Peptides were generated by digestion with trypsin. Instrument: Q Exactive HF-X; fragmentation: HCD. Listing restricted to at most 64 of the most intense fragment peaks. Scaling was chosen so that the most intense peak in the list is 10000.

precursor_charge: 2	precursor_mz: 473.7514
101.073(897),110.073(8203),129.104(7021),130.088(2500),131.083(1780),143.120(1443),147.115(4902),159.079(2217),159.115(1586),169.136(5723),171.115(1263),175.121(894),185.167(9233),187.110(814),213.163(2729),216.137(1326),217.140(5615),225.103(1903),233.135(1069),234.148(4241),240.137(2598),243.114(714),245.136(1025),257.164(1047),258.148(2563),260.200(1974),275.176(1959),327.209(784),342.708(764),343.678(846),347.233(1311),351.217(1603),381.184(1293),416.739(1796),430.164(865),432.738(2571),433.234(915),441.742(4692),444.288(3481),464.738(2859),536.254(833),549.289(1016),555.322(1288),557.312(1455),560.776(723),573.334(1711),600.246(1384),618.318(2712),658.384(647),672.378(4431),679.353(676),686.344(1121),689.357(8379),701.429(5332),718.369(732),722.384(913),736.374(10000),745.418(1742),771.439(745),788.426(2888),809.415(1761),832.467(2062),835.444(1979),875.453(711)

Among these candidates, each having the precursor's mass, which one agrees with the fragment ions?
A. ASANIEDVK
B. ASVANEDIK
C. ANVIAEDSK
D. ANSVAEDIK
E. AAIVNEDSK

Option B: ASVANEDIK. Count of matched b and y ions: 4 for A, 8 for B, 3 for C, 3 for D and 3 for E.

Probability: 99%
Labelled peaks:
  129.104 y1-H2O
  130.088 y1-NH3
  131.083 a2
  147.115 y1
  159.079 b2
  240.137 b3-H2O
  258.148 b3
  260.200 y2
  430.164 internal ANED
  618.318 y5
  689.357 y6
  788.426 y7
  875.453 y8
Likely co-fragmented peptide: LMKEPISK (2+), giving y2 234.148, b2 245.136, y3 347.233, y4 444.288, y5 573.334, y6 701.429, y7 832.467